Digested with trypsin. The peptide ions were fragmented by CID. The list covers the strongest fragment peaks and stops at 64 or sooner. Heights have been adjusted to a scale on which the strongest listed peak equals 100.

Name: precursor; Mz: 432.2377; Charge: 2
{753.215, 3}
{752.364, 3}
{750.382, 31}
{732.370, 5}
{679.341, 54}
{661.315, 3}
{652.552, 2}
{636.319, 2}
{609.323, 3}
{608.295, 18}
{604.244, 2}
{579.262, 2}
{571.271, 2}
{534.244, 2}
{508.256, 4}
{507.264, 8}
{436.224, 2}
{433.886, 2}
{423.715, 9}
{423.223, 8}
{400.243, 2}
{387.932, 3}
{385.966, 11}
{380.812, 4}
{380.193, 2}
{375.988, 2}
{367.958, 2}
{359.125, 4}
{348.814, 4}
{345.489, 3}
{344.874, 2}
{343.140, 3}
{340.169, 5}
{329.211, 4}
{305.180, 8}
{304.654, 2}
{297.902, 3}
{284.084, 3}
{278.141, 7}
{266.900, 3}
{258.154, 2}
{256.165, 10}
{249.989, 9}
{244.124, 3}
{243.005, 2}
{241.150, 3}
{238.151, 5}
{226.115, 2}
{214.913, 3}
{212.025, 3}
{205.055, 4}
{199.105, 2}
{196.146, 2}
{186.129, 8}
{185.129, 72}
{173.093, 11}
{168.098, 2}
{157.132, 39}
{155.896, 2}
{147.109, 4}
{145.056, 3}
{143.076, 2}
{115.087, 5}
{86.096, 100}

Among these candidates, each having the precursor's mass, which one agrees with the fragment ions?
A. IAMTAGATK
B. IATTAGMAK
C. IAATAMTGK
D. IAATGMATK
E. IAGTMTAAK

C

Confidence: probable, 90%
Assigned peaks: 86.096 is Imm-L/I; 185.129 is b2; 679.341 is y7; 157.132 is a2; 750.382 is y8; 173.093 is internal-AT; 256.165 is b3; 423.715 is p-17(2+); 305.180 is y3; 423.223 is p-18(2+); 507.264 is y5; 238.151 is b3-18; 732.370 is y8-18; 304.654 is y6(2+); 436.224 is y4